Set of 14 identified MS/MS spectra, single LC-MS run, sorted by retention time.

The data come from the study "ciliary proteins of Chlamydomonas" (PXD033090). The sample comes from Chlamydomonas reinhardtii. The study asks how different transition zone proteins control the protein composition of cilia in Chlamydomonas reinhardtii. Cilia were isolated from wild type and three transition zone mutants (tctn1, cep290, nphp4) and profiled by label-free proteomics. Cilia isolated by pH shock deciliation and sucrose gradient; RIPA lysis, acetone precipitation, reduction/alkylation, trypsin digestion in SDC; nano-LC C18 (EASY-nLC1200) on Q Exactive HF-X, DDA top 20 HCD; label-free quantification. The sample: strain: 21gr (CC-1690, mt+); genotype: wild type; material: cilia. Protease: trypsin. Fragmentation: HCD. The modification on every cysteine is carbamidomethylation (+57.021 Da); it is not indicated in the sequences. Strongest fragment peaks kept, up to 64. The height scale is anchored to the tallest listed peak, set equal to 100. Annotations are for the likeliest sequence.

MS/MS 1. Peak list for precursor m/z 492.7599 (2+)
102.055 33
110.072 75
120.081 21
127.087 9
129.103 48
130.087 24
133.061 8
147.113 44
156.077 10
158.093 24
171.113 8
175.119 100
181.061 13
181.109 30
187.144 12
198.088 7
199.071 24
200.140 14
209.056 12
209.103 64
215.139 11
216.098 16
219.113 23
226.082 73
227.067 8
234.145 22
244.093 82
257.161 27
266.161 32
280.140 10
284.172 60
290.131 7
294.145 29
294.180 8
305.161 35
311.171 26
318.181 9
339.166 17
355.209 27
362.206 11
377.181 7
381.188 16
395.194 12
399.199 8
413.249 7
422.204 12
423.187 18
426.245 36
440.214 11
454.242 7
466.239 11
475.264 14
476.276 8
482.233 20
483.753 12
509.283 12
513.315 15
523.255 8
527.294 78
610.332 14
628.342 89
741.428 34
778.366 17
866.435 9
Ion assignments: 102.055 [a1]; 110.072 [immonium H]; 129.103 [y1-H2O]; 130.087 [y1-NH3]; 147.113 [y1]; 181.109 [internal-AH-CO]; 187.144 [internal-LT-CO]; 209.103 [internal-AH]; 215.139 [internal-LT]; 216.098 [a2]; 226.082 [b2-H2O]; 227.067 [b2-NH3]; 244.093 [b2]; 266.161 [y2-H2O]; 280.140 [internal-AAH]; 284.172 [y2]; 339.166 [b3-H2O]; 355.209 [y3]; 381.188 [internal-TAAH]; 426.245 [y4]; 440.214 [b4-H2O]; 483.753 [p-H2O++]; 509.283 [y5-H2O]; 527.294 [y5]; 610.332 [y6-H2O]; 628.342 [y6]; 741.428 [y7]
Putative IDs:
* ENLTTAAHK (confidence 0.99)
Mods: none
Molecular formula: C41H69N13O15
Mass error: +1.7 ppm
Bonds covered: 7 of 8

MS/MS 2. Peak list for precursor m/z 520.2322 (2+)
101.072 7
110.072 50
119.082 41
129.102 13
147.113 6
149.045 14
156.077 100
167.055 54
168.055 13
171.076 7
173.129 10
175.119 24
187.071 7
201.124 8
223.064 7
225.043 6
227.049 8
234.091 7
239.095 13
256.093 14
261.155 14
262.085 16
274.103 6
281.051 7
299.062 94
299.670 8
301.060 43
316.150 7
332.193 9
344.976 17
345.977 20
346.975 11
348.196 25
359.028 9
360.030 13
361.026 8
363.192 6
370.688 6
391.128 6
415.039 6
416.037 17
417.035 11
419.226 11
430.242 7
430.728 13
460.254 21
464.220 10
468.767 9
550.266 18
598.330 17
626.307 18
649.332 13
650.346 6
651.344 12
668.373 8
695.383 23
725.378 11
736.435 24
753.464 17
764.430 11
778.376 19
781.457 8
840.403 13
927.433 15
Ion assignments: 129.102 [y1-H2O]; 147.113 [y1]; 234.091 [a2]; 261.155 [y3]; 262.085 [b2]; 332.193 [y4]; 391.128 [b3]; 419.226 [y5]; 550.266 [y6]; 649.332 [y7]; 778.376 [y8]
Putative IDs:
* TCEVMSAGGK (confidence 0.90)
Mods: only the fixed ones
Molecular formula: C40H70N12O16S2
Mass error: +2.3 ppm
Bonds covered: 7 of 9
Probable co-eluting peptide: LSDVCYKR, 2+, precursor 520.76. Ions: 175.119 [y1]; 201.124 [b2]; 316.150 [b3]; 626.307 [y4]; 725.378 [y5]; 840.403 [y6]; 927.433 [y7]

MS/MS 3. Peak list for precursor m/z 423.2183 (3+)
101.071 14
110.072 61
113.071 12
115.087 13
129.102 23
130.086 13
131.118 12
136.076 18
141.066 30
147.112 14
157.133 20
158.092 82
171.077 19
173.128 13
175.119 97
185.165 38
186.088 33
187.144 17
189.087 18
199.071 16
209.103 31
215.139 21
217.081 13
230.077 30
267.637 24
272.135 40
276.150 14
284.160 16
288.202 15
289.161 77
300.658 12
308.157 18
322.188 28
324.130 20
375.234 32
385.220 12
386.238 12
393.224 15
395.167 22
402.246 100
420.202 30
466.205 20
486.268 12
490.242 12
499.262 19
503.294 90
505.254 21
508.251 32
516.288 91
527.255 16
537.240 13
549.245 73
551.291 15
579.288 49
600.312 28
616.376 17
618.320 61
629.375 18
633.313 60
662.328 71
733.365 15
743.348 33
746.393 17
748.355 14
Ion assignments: 110.072 [immonium H]; 157.133 [a2]; 158.092 [y1-NH3]; 175.119 [y1]; 187.144 [internal-TL-CO]; 189.087 [internal-DT-CO]; 199.071 [internal-DT-H2O]; 209.103 [internal-AH]; 215.139 [internal-TL]; 217.081 [internal-DT]; 272.135 [y2-NH3]; 289.161 [y2]; 300.658 [y5-H2O++]; 322.188 [b3]; 324.130 [internal-HAD]; 385.220 [y3-NH3]; 393.224 [b4]; 395.167 [internal-AHAD]; 402.246 [y3]; 486.268 [y4-NH3]; 490.242 [b10++]; 503.294 [y4]; 508.251 [b5]; 551.291 [a6]; 579.288 [b6]; 600.312 [y5-H2O]; 618.320 [y5]
Putative IDs:
* LAHADAADTLNR (confidence 0.99)
Mods: none
Molecular formula: C52H86N18O19
Mass error: +1.1 ppm
Bonds covered: 9 of 11

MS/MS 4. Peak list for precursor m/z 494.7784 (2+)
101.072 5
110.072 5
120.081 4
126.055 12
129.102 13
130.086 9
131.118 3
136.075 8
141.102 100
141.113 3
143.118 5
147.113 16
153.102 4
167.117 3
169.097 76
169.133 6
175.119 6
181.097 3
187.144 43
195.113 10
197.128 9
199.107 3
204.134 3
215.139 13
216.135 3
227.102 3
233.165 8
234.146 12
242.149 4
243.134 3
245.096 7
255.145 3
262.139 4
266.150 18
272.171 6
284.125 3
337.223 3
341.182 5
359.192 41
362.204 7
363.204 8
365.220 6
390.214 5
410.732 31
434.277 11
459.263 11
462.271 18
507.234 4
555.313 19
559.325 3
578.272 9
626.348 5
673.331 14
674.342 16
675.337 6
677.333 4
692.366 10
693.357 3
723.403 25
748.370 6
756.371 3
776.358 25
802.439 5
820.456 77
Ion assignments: 129.102 [y1-H2O]; 130.086 [y1-NH3]; 141.102 [a2]; 147.113 [y1]; 167.117 [internal-PP-CO]; 169.097 [b2]; 169.133 [internal-PV-CO]; 195.113 [internal-PP]; 197.128 [internal-PV]; 262.139 [y2]; 266.150 [b3]; 341.182 [y3-H2O]; 359.192 [y3]; 362.204 [y7++]; 363.204 [b4]; 365.220 [internal-PAPV]; 410.732 [y8++]; 459.263 [y9++]; 462.271 [internal-PPAPV]; 555.313 [y5]; 559.325 [internal-PPPAPV]; 626.348 [y6]; 723.403 [y7]; 802.439 [y8-H2O]; 820.456 [y8]
Putative IDs:
* APPPAPVPDK (confidence 0.99)
Mods: none
Molecular formula: C46H73N11O13
Mass error: +3.4 ppm
Bonds covered: 8 of 9

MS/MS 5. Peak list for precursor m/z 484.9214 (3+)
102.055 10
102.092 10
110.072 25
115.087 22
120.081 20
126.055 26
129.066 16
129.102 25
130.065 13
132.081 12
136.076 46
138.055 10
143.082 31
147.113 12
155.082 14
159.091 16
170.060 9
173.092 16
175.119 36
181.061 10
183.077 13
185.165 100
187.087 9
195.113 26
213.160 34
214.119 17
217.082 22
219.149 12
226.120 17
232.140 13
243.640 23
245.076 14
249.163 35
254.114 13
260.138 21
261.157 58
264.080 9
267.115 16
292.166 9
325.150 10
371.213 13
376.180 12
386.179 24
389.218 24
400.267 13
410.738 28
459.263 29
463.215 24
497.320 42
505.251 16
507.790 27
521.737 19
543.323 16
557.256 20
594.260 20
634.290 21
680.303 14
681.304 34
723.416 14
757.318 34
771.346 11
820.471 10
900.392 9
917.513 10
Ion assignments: 102.055 [immonium E]; 175.119 [y1]; 217.082 [a2]; 245.076 [b2]; 249.163 [y4++]; 292.166 [internal-PPP]; 371.213 [y10+++]; 389.218 [internal-PPPP]; 400.267 [y3]; 410.738 [y7++]; 459.263 [y8++]; 497.320 [y4]; 507.790 [y9++]; 723.416 [y6]; 820.471 [y7]; 917.513 [y8]
Putative IDs:
* DEPPPPPPEPPKR (confidence 0.99)
Mods: none
Molecular formula: C66H101N17O20
Mass error: +1.0 ppm
Bonds covered: 9 of 12

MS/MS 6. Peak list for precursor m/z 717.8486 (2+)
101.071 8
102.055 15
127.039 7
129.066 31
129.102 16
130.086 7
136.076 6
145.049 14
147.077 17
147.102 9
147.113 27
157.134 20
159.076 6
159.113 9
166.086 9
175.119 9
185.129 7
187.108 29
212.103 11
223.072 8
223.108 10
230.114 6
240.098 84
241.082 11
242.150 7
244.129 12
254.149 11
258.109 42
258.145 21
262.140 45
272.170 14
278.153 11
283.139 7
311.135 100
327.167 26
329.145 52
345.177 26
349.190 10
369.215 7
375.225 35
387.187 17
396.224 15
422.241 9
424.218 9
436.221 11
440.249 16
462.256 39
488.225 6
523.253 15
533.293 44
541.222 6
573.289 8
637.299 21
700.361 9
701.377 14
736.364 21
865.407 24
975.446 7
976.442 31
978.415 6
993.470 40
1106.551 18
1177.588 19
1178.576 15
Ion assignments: 101.071 [immonium Q]; 102.055 [a1]; 129.102 [y1-H2O]; 130.086 [y1-NH3]; 147.113 [y1]; 157.134 [internal-AI-CO]; 159.076 [internal-SA]; 185.129 [internal-AI]; 230.114 [a2]; 240.098 [b2-H2O]; 241.082 [b2-NH3]; 242.150 [internal-IQ]; 258.109 [b2]; 278.153 [y2]; 311.135 [b3-H2O]; 329.145 [b3]; 349.190 [y3]; 424.218 [b4-H2O]; 436.221 [y4]; 523.253 [y5]; 637.299 [y6]; 736.364 [y7]; 865.407 [y8]; 976.442 [y9-NH3]; 993.470 [y9]; 1106.551 [y10]; 1177.588 [y11]
Putative IDs:
* EQAIQEVNSSAMK (confidence 0.99)
Mods: none
Molecular formula: C58H99N17O23S
Mass error: +0.4 ppm
Bonds covered: 11 of 12

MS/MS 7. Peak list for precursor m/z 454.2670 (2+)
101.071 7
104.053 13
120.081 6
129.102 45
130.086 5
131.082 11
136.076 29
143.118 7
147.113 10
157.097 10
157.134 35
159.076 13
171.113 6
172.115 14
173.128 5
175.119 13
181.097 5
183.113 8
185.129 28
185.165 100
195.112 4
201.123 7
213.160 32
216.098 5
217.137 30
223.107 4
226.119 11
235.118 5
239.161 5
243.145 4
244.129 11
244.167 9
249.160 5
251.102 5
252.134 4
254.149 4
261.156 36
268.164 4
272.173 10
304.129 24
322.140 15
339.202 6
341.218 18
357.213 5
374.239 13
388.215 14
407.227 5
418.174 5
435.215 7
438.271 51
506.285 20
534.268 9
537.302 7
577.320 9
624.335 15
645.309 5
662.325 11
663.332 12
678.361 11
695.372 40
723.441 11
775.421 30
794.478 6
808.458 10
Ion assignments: 129.102 [y1-H2O]; 130.086 [y1-NH3]; 136.076 [immonium Y]; 147.113 [y1]; 185.165 [a2]; 213.160 [b2]; 243.145 [y2-H2O]; 244.129 [y2-NH3]; 261.156 [y2]; 304.129 [internal-ASY-H2O]; 322.140 [internal-ASY]; 357.213 [y3-NH3]; 374.239 [y3]; 537.302 [y4]; 624.335 [y5]; 695.372 [y6]; 808.458 [y7]
Putative IDs:
* VLASYLNK (confidence 0.99)
Mods: none
Molecular formula: C42H70N10O12
Mass error: +2.2 ppm
Bonds covered: 7 of 7

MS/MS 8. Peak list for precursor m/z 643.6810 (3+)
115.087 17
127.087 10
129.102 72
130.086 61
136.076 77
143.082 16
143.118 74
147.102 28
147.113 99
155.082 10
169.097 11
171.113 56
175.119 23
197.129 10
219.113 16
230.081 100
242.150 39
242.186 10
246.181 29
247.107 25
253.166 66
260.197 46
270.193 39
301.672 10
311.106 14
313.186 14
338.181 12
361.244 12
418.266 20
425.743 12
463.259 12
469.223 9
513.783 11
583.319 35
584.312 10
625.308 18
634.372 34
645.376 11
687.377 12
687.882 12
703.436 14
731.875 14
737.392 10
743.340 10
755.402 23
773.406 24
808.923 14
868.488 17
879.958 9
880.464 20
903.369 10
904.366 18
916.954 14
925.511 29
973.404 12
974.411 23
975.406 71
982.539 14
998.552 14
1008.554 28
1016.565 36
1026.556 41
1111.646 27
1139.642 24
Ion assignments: 129.102 [y1-H2O]; 130.086 [y1-NH3]; 136.076 [immonium Y]; 143.118 [a2]; 147.113 [y1]; 171.113 [b2]; 242.150 [b3]; 246.181 [y2]; 313.186 [b4]; 687.377 [y14++]; 687.882 [y14++ 13C]; 773.406 [y16++]; 808.923 [y17++]; 879.958 [y19++]
Putative IDs:
* AVAAAGDYTGRPGSAPAAVVK (confidence 0.90)
Mods: none
Molecular formula: C84H137N25O27
Mass error: +5.0 ppm
Bonds covered: 7 of 20
Probable co-eluting peptide: LRPTDATLGTLK, 2+, precursor 643.38. Ions: 260.197 [y2]; 270.193 [b2]; 361.244 [y3]; 418.266 [y4]; 583.319 [b5]; 703.436 [y7]; 755.402 [b7]; 868.488 [b8]; 925.511 [b9]; 1016.565 [y10]; 1026.556 [b10]; 1139.642 [b11]

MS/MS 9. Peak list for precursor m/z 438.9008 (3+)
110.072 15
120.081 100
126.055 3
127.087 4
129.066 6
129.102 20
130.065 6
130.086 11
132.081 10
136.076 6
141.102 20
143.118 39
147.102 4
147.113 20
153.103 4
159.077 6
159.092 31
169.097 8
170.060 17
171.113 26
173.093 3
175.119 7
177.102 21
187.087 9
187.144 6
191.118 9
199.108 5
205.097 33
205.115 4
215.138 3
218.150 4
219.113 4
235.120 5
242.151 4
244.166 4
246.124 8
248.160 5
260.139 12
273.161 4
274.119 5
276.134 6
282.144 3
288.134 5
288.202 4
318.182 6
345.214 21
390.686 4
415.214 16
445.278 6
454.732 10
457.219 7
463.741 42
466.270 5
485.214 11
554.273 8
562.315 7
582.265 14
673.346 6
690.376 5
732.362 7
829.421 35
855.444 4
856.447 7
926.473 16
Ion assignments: 110.072 [immonium H]; 120.081 [immonium F]; 129.102 [y1-H2O]; 130.086 [y1-NH3]; 136.076 [immonium Y]; 141.102 [internal-AP-CO]; 143.118 [a2]; 147.113 [y1]; 153.103 [b2-H2O]; 169.097 [internal-AP]; 171.113 [b2]; 177.102 [internal-GF-CO]; 191.118 [internal-FA-CO]; 199.108 [internal-PT]; 205.097 [internal-GF]; 219.113 [internal-FA]; 235.120 [internal-HP]; 248.160 [y2]; 276.134 [internal-GFA]; 282.144 [internal-PPS]; 318.182 [b3]; 345.214 [y3]; 415.214 [y7++]; 454.732 [y8-H2O++]; 463.741 [y8++]; 485.214 [internal-PSYH]; 582.265 [internal-PPSYH]; 732.362 [y6]; 829.421 [y7]; 926.473 [y8]
Putative IDs:
* LGFAPPSYHPTK (confidence 0.99)
Mods: none
Molecular formula: C63H91N15O16
Mass error: +2.8 ppm
Bonds covered: 8 of 11

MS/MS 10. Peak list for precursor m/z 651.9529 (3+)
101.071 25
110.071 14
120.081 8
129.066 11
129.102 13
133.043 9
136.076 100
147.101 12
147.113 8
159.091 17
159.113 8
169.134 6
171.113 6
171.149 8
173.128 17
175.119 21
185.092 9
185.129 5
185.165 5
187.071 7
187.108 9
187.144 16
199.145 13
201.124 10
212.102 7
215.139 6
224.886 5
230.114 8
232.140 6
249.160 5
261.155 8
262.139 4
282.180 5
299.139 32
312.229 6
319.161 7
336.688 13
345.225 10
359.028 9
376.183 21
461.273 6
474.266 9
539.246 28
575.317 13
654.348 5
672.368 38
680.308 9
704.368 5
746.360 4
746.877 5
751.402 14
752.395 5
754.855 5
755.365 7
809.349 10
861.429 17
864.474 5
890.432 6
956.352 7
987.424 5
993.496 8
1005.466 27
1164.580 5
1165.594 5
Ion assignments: 110.071 [immonium H]; 136.076 [immonium Y]; 175.119 [y1]; 232.140 [y2]; 299.139 [a2]; 336.688 [y6++]; 345.225 [y3]; 474.266 [y4]; 575.317 [y5]; 672.368 [y6]
Putative IDs:
* YYDTDHSGDLDPTELGR (confidence 0.90)
Mods: none
Molecular formula: C83H120N22O33
Mass error: -1.0 ppm
Bonds covered: 6 of 16

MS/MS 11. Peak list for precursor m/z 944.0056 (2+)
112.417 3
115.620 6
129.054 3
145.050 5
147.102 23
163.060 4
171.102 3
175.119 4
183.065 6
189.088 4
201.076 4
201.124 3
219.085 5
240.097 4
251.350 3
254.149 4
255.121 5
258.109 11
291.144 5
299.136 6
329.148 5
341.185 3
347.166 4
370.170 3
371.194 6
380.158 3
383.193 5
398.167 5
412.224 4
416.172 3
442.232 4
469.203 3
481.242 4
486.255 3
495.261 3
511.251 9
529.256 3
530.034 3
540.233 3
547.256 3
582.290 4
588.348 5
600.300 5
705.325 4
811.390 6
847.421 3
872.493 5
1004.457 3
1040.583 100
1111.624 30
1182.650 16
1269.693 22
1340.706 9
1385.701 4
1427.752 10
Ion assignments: 175.119 [y1]; 189.088 [b2]; 201.124 [internal-SI]; 258.109 [b3-H2O]; 371.194 [b4-H2O]; 442.232 [b5-H2O]; 529.256 [b6-H2O]; 588.348 [y6]; 600.300 [b7-H2O]; 847.421 [b10]; 872.493 [y10]; 1040.583 [y12]; 1111.624 [y13]; 1182.650 [y14]; 1269.693 [y15]; 1340.706 [y16]; 1427.752 [y17]
Putative IDs:
* STSIASASAAPAGGAVATAVAR (confidence 0.90)
Mods: none
Molecular formula: C78H135N25O29
Mass error: +5.8 ppm
Bonds covered: 10 of 21

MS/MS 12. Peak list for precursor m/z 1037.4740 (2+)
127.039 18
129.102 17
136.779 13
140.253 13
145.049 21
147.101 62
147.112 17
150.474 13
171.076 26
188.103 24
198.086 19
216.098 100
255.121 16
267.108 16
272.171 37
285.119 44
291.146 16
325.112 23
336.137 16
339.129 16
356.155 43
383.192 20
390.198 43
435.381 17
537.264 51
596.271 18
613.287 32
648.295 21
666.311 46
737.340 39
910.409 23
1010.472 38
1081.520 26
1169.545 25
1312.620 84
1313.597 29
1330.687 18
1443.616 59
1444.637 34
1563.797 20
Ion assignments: 129.102 [y1-H2O]; 147.112 [y1]; 188.103 [a2]; 198.086 [b2-H2O]; 216.098 [b2]; 285.119 [b3-H2O]; 356.155 [b4-H2O]; 390.198 [y3]; 537.264 [y4]; 613.287 [b7-H2O]; 648.295 [y5-H2O]; 666.311 [y5]; 737.340 [y6]; 1010.472 [y9]; 1081.520 [y10]; 1312.620 [y13]; 1443.616 [y14]
Putative IDs:
* NTSASGLMGSSATTAAEFNEK (confidence 0.99)
Mods: none
Molecular formula: C84H136N24O35S
Mass error: +0.7 ppm
Bonds covered: 10 of 20

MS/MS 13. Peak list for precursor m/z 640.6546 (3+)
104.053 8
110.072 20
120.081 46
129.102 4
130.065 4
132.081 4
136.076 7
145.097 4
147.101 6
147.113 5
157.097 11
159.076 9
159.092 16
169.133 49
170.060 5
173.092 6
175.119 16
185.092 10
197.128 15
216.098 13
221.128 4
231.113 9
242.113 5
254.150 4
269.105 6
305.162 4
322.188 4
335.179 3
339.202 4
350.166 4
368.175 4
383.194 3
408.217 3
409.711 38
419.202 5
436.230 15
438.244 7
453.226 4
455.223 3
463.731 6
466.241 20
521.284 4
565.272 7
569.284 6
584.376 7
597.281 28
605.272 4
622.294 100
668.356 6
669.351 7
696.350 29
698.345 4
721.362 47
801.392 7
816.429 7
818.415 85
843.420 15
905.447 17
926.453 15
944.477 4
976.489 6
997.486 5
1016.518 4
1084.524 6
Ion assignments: 104.053 [immonium M]; 110.072 [immonium H]; 120.081 [immonium F]; 129.102 [internal-VG-CO]; 145.097 [internal-TA-CO]; 157.097 [internal-VG]; 159.076 [internal-AS]; 169.133 [internal-PV-CO]; 173.092 [internal-TA]; 175.119 [y1]; 185.092 [internal-SP]; 197.128 [internal-PV]; 216.098 [b2]; 254.150 [internal-PVG]; 269.105 [internal-HM]; 305.162 [y2-NH3]; 322.188 [y2]; 368.175 [internal-HMV]; 383.194 [internal-PVGE]; 409.711 [y7++]; 419.202 [y3-NH3]; 436.230 [y3]; 438.244 [a4]; 453.226 [y8++]; 463.731 [b8-H2O++]; 466.241 [b4]; 565.272 [y4]; 569.284 [a5]; 597.281 [b5]; 605.272 [y5-NH3]; 622.294 [y5]; 668.356 [a6]; 696.350 [b6]; 721.362 [y6]; 801.392 [y7-NH3]; 818.415 [y7]; 843.420 [b7]; 905.447 [y8]; 926.453 [b8-H2O]; 976.489 [y9]; 997.486 [b9-H2O]; 1084.524 [b10-H2O]
Putative IDs:
* TNLHMVFTASPVGENFR (confidence 0.99)
Mods: none
Molecular formula: C85H130N24O25S
Mass error: +3.1 ppm
Bonds covered: 14 of 16

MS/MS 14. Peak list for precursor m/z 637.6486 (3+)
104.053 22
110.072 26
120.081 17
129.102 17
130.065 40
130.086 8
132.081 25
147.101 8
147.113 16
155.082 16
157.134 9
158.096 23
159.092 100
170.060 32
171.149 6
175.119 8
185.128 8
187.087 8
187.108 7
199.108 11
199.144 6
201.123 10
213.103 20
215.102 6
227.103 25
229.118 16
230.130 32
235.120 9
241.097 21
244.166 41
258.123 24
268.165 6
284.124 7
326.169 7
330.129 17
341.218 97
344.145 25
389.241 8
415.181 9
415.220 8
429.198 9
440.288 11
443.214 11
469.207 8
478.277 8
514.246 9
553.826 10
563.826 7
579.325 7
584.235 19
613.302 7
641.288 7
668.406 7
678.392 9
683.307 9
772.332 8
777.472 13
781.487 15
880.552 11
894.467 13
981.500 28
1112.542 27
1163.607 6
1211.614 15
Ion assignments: 104.053 [immonium M]; 110.072 [immonium H]; 129.102 [y1-H2O]; 130.086 [y1-NH3]; 147.113 [y1]; 157.134 [internal-AL-CO]; 159.092 [immonium W]; 171.149 [internal-VV-CO]; 185.128 [internal-AL]; 187.108 [internal-DV-CO]; 199.144 [internal-VV]; 201.123 [internal-VT]; 215.102 [internal-DV]; 229.118 [internal-LD]; 230.130 [a2]; 235.120 [internal-HP]; 244.166 [y2]; 258.123 [b2]; 330.129 [internal-DDV]; 341.218 [y3]; 344.145 [internal-LDD]; 415.181 [internal-ALDD]; 429.198 [internal-DDVV]; 443.214 [internal-LDDV]; 478.277 [y4]; 514.246 [y14+++]; 579.325 [y5]; 678.392 [y6]; 894.467 [y8]; 981.500 [y9]; 1112.542 [y10]; 1211.614 [y11]
Putative IDs:
* WALDDVVMSSEVTHPPK (confidence 0.99)
Mods: none
Molecular formula: C85H131N21O27S
Mass error: -0.2 ppm
Bonds covered: 12 of 16